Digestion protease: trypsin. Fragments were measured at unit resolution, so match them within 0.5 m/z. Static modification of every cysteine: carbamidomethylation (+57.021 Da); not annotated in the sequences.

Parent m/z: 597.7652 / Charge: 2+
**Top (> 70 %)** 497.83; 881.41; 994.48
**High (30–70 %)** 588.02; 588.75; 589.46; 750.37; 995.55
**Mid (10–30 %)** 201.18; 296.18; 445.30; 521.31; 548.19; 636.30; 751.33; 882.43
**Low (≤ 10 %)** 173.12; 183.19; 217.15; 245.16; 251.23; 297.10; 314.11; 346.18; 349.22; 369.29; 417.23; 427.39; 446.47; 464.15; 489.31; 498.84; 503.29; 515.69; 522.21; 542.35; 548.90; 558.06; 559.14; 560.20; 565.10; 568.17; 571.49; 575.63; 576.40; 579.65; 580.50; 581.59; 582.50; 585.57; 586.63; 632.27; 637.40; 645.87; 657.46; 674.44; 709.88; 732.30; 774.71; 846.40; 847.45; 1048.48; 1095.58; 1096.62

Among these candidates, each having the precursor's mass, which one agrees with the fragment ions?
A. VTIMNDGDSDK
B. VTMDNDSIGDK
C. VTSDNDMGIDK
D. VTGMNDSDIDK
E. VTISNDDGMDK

A: VTIMNDGDSDK. The number of matched b and y ions is 17 for A, 6 for B, 7 for C, 8 for D and 10 for E.

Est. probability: 99%
Peak annotations: y3+ = 349.22, y4+ = 464.15, y5+ = 521.31, y6+ = 636.30, y7+ = 750.37, y8+ = 881.41, y9+ = 994.48, y9++ = 497.83, y10+ = 1095.58, y10++ = 548.19, b2+ = 201.18, b3+ = 314.11, b4+ = 445.30, b6+ = 674.44, b8+ = 846.40, b10+ = 1048.48, y2-NH3+ = 245.16, y5-H2O+ = 503.29, y7-H2O+ = 732.30, b2-H2O+ = 183.19, b3-H2O+ = 296.18, b4-H2O+ = 427.39, b5-NH3+ = 542.35, b6-NH3+ = 657.46, a2+ = 173.12, a4+ = 417.23, p-H2O++ = 588.75, b4+ 13C = 446.47, y5+ 13C = 522.21, y6+ 13C = 637.40, y7+ 13C = 751.33, b8+ 13C = 847.45, y8+ 13C = 882.43, y9+ 13C = 995.55, y10+ 13C = 1096.62